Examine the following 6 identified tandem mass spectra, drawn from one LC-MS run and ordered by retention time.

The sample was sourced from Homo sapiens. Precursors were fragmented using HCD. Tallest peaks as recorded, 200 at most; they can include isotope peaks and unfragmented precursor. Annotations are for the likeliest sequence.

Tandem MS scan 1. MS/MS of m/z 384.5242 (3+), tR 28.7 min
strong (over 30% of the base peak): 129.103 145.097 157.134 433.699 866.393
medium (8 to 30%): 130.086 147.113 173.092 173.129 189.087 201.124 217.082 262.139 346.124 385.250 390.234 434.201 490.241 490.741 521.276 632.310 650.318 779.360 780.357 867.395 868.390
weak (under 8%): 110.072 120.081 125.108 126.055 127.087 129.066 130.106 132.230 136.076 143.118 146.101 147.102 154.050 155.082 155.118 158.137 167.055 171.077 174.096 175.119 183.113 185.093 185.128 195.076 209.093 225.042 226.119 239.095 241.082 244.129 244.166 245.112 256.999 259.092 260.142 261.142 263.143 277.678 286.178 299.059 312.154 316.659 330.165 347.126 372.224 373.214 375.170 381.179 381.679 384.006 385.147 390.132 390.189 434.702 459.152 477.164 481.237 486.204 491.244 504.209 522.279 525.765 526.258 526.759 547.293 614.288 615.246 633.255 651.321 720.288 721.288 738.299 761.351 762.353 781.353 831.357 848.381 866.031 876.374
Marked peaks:
ion	m/z
y1-H2O	129.103
y1-NH3	130.086
y1-H2O isotope	130.106
a2	145.097
a2 isotope	146.101
y1	147.113
b2-H2O	155.082
int. AL-CO	157.134
int. AL-CO isotope	158.137
b2	173.092
int. LS-CO	173.129
b2 isotope	174.096
int. LS-H2O	183.113
int. AL	185.128
int. SE-CO	189.087
int. LS	201.124
int. SE	217.082
int. EE-H2O	241.082
y2-H2O	244.129
y2-NH3	245.112
int. EE	259.092
int. MK	260.142
y4^2	261.142
y2	262.139
y2 isotope	263.143
b3	286.178
int. LSE-H2O	312.154
y5-H2O^2	316.659
int. LSE	330.165
int. SEE	346.124
int. SEE isotope	347.126
y3-H2O	372.224
int. MKD	375.170
y6-H2O^2	381.179
y6-H2O^2 isotope	381.679
int. EEM	390.132
y3	390.234
y7^2	433.699
y7^2 isotope	434.201
y7^2 2nd isotope	434.702
int. SEEM	477.164
y8-H2O^2	481.237
y8^2	490.241
y8^2 isotope	490.741
y8^2 2nd isotope	491.244
int. EMKD	504.209
y4	521.276
y4 isotope	522.279
y9^2	525.765
y5-H2O	632.310
y5	650.318
y5 isotope	651.321
y6-H2O	761.351
y6-H2O isotope	762.353
y6	779.360
y6 isotope	780.357
y6 2nd isotope	781.353
y7-H2O	848.381
y7	866.393
y7 isotope	867.395
y7 2nd isotope	868.390
Peptide call: TALSEEMKDK
Assignment confidence: 99%
Also possible: none found
Mods: none
Organism: Homo sapiens
Precursor neutral mass: 1150.551 Da

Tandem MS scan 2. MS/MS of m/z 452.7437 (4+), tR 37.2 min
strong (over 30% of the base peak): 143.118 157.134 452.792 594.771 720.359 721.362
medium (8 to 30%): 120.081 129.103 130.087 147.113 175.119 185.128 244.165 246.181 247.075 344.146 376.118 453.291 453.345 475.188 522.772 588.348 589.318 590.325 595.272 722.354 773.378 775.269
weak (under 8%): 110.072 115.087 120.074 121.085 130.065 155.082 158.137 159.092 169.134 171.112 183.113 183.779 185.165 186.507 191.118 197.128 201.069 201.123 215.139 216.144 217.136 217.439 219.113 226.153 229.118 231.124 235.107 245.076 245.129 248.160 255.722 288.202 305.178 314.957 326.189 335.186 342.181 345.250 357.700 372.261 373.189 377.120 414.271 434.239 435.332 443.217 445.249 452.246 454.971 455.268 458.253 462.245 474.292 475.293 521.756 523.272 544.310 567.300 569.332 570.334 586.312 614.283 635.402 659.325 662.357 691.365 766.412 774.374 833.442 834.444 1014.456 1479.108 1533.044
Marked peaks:
ion	m/z
F immonium	120.081
F immonium isotope	121.085
y1-H2O	129.103
y1-NH3	130.087
y1	147.113
y2	246.181
int. DEV	344.146
y3	345.250
int. MDE	376.118
int. MDE isotope	377.120
int. TKAL	414.271
int. DEVV	443.217
y4	474.292
int. MDEV	475.188
y4 isotope	475.293
y5	589.318
y5 isotope	590.325
y6	720.359
y6 isotope	721.362
b14-NH3^2	773.378
y7	833.442
y7 isotope	834.444
Peptide call: [+43.0058]-EAFARGTKALMDEVVK
Assignment confidence: 90%
Also possible: none found
Mods: carbamylation on the N-terminus
Organism: Homo sapiens
Precursor neutral mass: 1806.946 Da

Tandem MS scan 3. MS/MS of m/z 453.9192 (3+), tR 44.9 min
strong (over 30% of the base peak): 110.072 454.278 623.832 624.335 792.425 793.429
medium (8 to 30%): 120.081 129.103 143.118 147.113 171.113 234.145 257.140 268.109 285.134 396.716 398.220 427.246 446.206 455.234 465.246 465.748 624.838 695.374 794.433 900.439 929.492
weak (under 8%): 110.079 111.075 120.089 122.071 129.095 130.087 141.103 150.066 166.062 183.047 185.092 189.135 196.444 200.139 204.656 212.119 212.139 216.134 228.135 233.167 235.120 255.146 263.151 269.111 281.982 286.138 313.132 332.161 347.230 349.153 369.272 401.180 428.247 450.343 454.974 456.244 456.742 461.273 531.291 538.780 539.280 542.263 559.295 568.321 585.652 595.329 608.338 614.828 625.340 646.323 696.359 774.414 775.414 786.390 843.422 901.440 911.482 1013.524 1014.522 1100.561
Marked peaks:
ion	m/z
H immonium	110.072
H immonium isotope	111.075
F immonium	120.081
y1-H2O	129.103
y1-NH3	130.087
a2	143.118
y1	147.113
b2	171.113
int. PS	185.092
int. NL-CO	200.139
y2-H2O	216.134
int. NL	228.135
y2	234.145
int. HP	235.120
int. FH-CO	257.140
int. FH	285.134
int. FH isotope	286.138
int. PSF	332.161
y3	347.230
int. SFN	349.153
y7^2	396.716
int. IFH	398.220
int. PSFN	446.206
y8-H2O^2	456.244
y8-H2O^2 isotope	456.742
y4	461.273
y8^2	465.246
y8^2 isotope	465.748
y9^2	538.780
y9^2 isotope	539.280
b5	568.321
y5	608.338
y11-H2O^2	614.828
y11^2	623.832
y11^2 isotope	624.335
y11^2 2nd isotope	624.838
y11^2 3rd isotope	625.340
int. PSFNLS	646.323
y6	695.374
y7-H2O	774.414
y7	792.425
y7 isotope	793.429
y7 2nd isotope	794.433
y8-H2O	911.482
y8	929.492
b9	1013.524
b9 isotope	1014.522
Peptide call: IGIFHPSFNLSK
Assignment confidence: 99%
Also possible: none found
Mods: none
Organism: Homo sapiens
Precursor neutral mass: 1358.736 Da

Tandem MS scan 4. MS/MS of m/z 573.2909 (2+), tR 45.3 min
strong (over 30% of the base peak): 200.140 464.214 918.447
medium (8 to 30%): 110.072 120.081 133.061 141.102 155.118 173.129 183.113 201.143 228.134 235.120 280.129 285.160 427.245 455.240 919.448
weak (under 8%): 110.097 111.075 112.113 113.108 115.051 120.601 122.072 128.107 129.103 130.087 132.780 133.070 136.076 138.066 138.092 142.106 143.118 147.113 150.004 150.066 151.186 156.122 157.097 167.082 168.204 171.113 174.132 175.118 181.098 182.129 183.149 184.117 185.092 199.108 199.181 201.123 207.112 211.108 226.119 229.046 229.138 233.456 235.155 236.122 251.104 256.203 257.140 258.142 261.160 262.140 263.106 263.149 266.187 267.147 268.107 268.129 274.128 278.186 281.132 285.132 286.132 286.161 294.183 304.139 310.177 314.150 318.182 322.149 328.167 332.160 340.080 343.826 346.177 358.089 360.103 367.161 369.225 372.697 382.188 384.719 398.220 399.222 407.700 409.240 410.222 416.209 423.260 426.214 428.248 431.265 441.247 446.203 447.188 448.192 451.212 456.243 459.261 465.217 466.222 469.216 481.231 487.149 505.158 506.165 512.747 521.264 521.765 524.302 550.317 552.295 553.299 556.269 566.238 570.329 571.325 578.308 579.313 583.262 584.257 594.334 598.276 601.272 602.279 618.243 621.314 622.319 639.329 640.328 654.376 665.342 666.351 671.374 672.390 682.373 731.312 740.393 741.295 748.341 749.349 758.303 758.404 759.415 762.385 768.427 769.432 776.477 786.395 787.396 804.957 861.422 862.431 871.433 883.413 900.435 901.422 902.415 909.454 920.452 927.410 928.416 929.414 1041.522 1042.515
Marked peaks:
ion	m/z
H immonium	110.072
H immonium isotope	111.075
y1-H2O	115.051
F immonium	120.081
y1	133.061
int. IG-CO	143.118
int. PS-CO	157.097
int. PS-H2O	167.082
int. IG	171.113
int. PS	185.092
a2	200.140
a2 isotope	201.143
b2-NH3	211.108
b2	228.134
b2 isotope	229.138
int. HP	235.120
int. HP isotope	236.122
int. FH-CO	257.140
int. FH-CO isotope	258.142
int. IF	261.160
y2-NH3	263.106
b3-H2O	267.147
b3-NH3	268.129
y2	280.129
y2 isotope	281.132
int. FH	285.132
int. HPS-H2O	304.139
int. PSF-H2O	314.150
int. GIF	318.182
int. HPS	322.149
int. PSF	332.160
y3	367.161
int. FHP	382.188
int. IFH	398.220
int. IFH isotope	399.222
int. IGIF	431.265
y4-H2O	446.203
y4-NH3	447.188
y4-NH3 isotope	448.192
y8-NH3^2	451.212
int. GIFH	455.240
int. GIFH isotope	456.243
y4	464.214
y4 isotope	465.217
y4 2nd isotope	466.222
int. FHPS	469.216
y5-H2O	583.262
y5	601.272
y5 isotope	602.279
a6	654.376
b6-NH3	665.342
b6	682.373
y6-NH3	731.312
y6	748.341
y6 isotope	749.349
y7	861.422
y7 isotope	862.431
y8-H2O	900.435
y8-NH3	901.422
y8	918.447
y8 isotope	919.448
y8 2nd isotope	920.452
Peptide call: NIGIFHPSFN
Assignment confidence: 99%
Also possible: none found
Mods: none
Organism: Homo sapiens
Precursor neutral mass: 1144.567 Da

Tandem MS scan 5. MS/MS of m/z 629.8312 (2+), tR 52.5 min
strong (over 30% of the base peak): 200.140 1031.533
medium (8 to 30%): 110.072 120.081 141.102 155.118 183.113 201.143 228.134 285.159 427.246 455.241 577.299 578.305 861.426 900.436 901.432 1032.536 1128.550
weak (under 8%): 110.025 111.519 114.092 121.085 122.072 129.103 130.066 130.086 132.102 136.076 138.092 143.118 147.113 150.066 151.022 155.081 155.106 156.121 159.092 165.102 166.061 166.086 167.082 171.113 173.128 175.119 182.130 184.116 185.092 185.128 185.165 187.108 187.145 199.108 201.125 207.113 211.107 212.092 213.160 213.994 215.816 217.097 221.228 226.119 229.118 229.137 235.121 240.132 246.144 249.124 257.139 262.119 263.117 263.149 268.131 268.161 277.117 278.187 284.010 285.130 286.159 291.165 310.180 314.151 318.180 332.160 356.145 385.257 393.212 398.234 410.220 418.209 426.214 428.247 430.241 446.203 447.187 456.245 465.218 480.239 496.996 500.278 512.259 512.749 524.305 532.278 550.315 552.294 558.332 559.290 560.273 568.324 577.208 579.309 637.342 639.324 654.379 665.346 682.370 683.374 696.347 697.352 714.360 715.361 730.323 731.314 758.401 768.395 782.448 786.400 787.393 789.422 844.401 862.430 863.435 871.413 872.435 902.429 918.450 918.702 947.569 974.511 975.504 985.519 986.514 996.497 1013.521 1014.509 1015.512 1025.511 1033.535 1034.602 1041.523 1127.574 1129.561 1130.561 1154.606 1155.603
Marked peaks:
ion	m/z
H immonium	110.072
y1-H2O	114.092
F immonium	120.081
F immonium isotope	121.085
y1	132.102
int. IG-CO	143.118
int. PS-H2O	167.082
int. IG	171.113
int. PS	185.092
a2	200.140
a2 isotope	201.143
b2-NH3	211.107
b2	228.134
y2-NH3	229.118
b2 isotope	229.137
int. HP	235.121
y2	246.144
int. FN	262.119
b3-NH3	268.131
b3	285.159
b3 isotope	286.159
int. PSF-H2O	314.151
int. GIF	318.180
int. PSF	332.160
y3	393.212
int. PSFN	446.203
int. GIFH	455.241
int. GIFH isotope	456.245
y5-H2O	559.290
y5-NH3	560.273
y5	577.299
y5 isotope	578.305
y5 2nd isotope	579.309
b6-NH3	665.346
b6	682.370
b6 isotope	683.374
y6-H2O	696.347
y6-H2O isotope	697.352
y6	714.360
y6 isotope	715.361
y7-NH3	844.401
y7	861.426
y7 isotope	862.430
y7 2nd isotope	863.435
y8	974.511
b9-NH3	996.497
b9	1013.521
y9-NH3	1014.509
y9-NH3 isotope	1015.512
y9	1031.533
y9 isotope	1032.536
y9 2nd isotope	1033.535
b10	1127.574
Peptide call: NIGIFHPSFNL
Assignment confidence: 99%
Also possible: none found
Mods: none
Organism: Homo sapiens
Precursor neutral mass: 1257.648 Da

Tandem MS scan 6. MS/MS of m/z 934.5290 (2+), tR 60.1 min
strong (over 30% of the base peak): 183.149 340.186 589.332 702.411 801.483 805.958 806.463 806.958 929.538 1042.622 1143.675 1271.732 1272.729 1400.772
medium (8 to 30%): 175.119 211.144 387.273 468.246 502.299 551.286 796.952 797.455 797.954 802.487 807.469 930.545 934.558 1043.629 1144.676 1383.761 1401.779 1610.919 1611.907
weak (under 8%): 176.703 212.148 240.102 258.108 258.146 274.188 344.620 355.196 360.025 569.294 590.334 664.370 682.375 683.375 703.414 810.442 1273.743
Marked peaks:
ion	m/z
y1	175.119
int. IP-CO	183.149
int. IP	211.144
int. IP isotope	212.148
int. EQ	258.108
b3	258.146
y2	274.188
int. PLE	340.186
b4	355.196
y3	387.273
int. PLEQ	468.246
y4	502.299
int. PLEQT	569.294
y5	589.332
y5 isotope	590.334
int. PLEQTL	682.375
int. PLEQTL isotope	683.375
y6	702.411
y6 isotope	703.414
y14-H2O^2	796.952
y14-NH3^2	797.455
y14-NH3^2 isotope	797.954
y7	801.483
y7 isotope	802.487
y14^2	805.958
y14^2 isotope	806.463
y14^2 2nd isotope	806.958
y8	929.538
y8 isotope	930.545
y9	1042.622
y9 isotope	1043.629
y10	1143.675
y10 isotope	1144.676
y11	1271.732
y11 isotope	1272.729
y11 2nd isotope	1273.743
y12-NH3	1383.761
y12	1400.772
y12 isotope	1401.779
y14	1610.919
Peptide call: SGIPLEQTLQVLSDLVR
Assignment confidence: 99%
Also possible: none found
Mods: none
Organism: Homo sapiens
Precursor neutral mass: 1867.043 Da